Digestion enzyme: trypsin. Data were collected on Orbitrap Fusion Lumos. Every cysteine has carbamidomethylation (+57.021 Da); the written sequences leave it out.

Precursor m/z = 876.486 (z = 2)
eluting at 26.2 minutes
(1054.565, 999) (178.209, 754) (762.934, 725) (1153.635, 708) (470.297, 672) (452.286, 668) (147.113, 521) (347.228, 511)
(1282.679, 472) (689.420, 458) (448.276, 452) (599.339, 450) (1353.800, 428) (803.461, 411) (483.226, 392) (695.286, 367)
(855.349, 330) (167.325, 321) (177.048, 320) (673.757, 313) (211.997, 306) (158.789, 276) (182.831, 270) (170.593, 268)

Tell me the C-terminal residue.
It is lysine (K).

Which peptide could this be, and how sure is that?
LDKLEVNHNGALTSLK
Confidence: confident

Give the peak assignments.
- y1, 147.113
- y3, 347.228
- y4, 448.276
- b4-H2O, 452.286
- b4, 470.297
- b5, 599.339
- y7, 689.420
- y8, 803.461
- y10, 1054.565
- y11, 1153.635
- y12, 1282.679